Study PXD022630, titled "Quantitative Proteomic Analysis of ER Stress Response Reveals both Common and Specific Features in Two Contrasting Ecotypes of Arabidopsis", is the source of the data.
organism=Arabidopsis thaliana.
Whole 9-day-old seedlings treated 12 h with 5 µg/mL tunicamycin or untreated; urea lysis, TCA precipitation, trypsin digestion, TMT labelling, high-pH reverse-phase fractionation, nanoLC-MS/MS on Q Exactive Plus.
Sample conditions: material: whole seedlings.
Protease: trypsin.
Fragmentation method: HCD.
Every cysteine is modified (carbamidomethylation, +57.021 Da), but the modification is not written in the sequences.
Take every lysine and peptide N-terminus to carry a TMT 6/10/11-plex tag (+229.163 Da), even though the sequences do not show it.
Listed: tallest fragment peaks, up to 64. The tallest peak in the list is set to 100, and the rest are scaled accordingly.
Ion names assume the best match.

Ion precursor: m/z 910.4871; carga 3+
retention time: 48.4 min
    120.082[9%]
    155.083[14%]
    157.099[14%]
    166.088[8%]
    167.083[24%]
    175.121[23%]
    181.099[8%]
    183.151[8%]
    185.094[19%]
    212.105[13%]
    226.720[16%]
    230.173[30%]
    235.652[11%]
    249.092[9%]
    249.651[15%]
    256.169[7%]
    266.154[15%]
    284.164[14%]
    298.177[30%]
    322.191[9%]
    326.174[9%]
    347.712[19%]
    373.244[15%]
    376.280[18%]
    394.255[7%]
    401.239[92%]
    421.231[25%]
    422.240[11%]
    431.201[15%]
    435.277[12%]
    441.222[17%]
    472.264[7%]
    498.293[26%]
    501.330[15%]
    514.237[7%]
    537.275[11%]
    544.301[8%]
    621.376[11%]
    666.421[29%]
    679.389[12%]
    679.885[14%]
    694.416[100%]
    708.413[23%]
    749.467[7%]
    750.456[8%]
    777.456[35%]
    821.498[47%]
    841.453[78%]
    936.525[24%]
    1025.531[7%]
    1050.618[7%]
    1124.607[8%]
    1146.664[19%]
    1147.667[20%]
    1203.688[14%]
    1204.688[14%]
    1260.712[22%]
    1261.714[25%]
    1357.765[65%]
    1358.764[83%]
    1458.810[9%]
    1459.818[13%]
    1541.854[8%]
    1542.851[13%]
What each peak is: 120.082: imm F, 155.083: PG internal, 157.099: PS-CO internal, 167.083: PS-H2O internal, 175.121: y1, 185.094: PS internal, 212.105: NP internal, 230.173: whole tag, 249.092: M(+15.99)T internal, 266.154: PSV-H2O internal, 284.164: PSV internal, 322.191: y2, 326.174: PLD internal, 373.244: a2, 401.239: b2, 422.240: PGGPL internal, 431.201: VM(+15.99)PS internal, 435.277: y3, 441.222: PPVM(+15.99) internal, 498.293: b3, 537.275: PGGPLD internal, 621.376: y5, 666.421: a5, 679.389: y13 2+, 679.885: y13 2+ 13C, 694.416: b5, 708.413: y6, 777.456: b6-CH4SO, 821.498: y7, 841.453: b6, 936.525: y8, 1124.607: b9, 1146.664: y10, 1147.667: y10 13C, 1203.688: y11, 1204.688: y11 13C, 1260.712: y12, 1261.714: y12 13C, 1357.765: y13, 1358.764: y13 13C, 1458.810: y14, 1459.818: y14 13C, 1541.854: y15-CH4SO, 1542.851: y15-CH4SO 13C
Rank 1: GNPPVM(+15.99)PSVM(+15.99)TPGGPLDLSSVLFR - 99%
Modifications: oxidation on M6 and oxidation on M10
Chemical formula: C118[13C]4H198N29[15N]O36S2
Monoisotopic mass: 2728.4131 Da
Precursor error: +9.7 ppm
Share of listed intensity explained: 82%
Bonds covered: 17 of 23
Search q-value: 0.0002